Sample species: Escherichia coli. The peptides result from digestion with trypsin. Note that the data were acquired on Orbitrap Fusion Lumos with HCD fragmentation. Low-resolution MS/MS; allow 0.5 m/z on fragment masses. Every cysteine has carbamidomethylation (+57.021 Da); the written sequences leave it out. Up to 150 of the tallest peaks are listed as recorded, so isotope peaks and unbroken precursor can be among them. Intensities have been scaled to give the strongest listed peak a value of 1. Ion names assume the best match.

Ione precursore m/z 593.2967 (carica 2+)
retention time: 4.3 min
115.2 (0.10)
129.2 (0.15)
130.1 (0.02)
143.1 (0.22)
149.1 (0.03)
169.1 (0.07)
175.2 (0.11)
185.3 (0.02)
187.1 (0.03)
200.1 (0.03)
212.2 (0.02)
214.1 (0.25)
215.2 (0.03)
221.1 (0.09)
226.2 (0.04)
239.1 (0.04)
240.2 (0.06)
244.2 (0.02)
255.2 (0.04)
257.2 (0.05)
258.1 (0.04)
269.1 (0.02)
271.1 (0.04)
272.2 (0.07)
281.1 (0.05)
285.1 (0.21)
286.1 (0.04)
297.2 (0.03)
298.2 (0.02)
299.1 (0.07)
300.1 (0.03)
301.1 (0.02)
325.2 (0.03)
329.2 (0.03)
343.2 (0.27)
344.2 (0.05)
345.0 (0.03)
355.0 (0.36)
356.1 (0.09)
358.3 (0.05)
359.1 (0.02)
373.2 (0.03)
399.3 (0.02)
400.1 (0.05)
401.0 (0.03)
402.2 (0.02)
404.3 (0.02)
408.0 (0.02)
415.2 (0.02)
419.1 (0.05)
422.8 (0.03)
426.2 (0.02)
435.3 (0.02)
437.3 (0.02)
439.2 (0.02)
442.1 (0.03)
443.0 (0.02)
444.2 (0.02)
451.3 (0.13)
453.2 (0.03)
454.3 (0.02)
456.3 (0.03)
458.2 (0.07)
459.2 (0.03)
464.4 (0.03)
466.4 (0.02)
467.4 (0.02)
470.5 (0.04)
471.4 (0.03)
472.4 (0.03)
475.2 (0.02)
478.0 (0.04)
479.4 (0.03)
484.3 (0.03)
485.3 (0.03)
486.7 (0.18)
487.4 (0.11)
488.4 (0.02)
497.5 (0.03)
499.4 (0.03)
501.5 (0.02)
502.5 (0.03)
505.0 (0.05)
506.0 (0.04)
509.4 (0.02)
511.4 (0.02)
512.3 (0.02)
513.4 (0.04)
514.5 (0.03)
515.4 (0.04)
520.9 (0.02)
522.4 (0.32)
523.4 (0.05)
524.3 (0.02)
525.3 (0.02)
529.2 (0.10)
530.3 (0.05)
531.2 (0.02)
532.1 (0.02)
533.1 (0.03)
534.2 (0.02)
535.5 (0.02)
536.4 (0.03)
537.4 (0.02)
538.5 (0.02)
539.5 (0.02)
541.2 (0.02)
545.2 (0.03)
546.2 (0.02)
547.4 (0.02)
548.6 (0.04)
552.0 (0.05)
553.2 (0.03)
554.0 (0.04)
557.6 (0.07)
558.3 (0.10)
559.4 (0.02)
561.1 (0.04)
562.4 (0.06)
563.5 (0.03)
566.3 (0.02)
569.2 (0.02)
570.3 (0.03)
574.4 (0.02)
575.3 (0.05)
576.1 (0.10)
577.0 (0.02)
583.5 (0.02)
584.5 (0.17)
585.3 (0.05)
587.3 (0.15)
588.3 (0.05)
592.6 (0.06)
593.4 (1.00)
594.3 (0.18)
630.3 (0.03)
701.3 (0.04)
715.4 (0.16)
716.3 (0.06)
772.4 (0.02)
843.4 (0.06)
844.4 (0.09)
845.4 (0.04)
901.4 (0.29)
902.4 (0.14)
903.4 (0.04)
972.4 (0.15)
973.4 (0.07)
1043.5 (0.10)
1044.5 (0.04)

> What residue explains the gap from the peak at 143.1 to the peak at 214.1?
Gap 71.0: alanine (A), residue mass 71.0.

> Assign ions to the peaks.
  175.2 y1 +R
  272.2 y2 +P
  343.2 y3 +A
  458.2 y4 +D
  587.3 y5 +E
  715.4 y6 +K
  358.3 y6²⁺
  844.4 y7 +E
  901.4 y8 +G
  451.3 y8²⁺
  972.4 y9 +A
  486.7 y9²⁺
  1043.5 y10 +A
  522.4 y10²⁺
  143.1 b2 +AA
  214.1 b3 +A
  285.1 b4 +A
  843.4 b9
  255.2 y2-NH3
  570.3 y5-NH3
  453.2 b6-H2O
  257.2 a4
  584.5 precursor-H2O²⁺
  459.2 y4 M+1
  588.3 y5 M+1
  716.3 y6 M+1
  845.4 y7 M+1
  902.4 y8 M+1
  973.4 y9 M+1
  1044.5 y10 M+1

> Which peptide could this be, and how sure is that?
AAAAGEKEDAPR (99%)

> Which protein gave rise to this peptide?
RNA chaperone ProQ (proQ, Q8XCM4), residues 125 to 136.

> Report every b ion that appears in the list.
b2, b3, b4 and b9.

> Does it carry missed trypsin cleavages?
1 left uncut: after K7.

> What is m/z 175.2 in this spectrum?
The m/z 175.2 peak is y1, meaning the last residue (R), charge 1+.